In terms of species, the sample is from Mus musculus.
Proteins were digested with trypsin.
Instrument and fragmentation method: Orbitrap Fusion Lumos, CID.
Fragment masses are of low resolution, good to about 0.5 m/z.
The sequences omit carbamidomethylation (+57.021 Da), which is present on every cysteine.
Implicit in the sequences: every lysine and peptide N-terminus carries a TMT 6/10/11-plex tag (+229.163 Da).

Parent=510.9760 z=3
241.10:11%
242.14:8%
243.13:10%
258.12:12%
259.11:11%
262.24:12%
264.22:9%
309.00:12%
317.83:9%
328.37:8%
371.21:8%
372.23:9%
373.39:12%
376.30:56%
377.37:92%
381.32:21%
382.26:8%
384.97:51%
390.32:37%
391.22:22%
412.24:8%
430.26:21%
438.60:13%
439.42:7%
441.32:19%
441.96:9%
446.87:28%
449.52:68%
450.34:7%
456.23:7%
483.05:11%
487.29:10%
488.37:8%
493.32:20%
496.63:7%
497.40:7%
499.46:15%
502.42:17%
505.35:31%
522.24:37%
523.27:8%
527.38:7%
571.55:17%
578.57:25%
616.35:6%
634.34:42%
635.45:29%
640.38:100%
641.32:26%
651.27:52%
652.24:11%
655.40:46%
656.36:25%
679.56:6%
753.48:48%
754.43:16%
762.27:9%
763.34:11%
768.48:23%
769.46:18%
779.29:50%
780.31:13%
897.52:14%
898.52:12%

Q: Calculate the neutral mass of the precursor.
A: By the relation M = (m/z − 1.00728) × 3, M is 1529.906 Da.

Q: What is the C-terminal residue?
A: Lysine, symbol K.

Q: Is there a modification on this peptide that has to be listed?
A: No, nothing to report.

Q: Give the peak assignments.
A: 376.30 y1 +K; 634.34 y3 +EE; 317.83 y3(2+); 763.34 y4 +E; 456.23 b2 +LI; 527.38 b3 +A; 655.40 b4 +Q; 328.37 b4(2+); 768.48 b5 +L; 384.97 b5(2+); 897.52 b6 +E; 449.52 b6(2+); 578.57 b8(2+) +EE; 487.29 y2-H2O; 616.35 y3-H2O; 499.46 a3; 656.36 b4 13C

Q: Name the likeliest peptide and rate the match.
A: LIAQLEEEK
Certainty: 99%
Lower-ranked matches: none in contention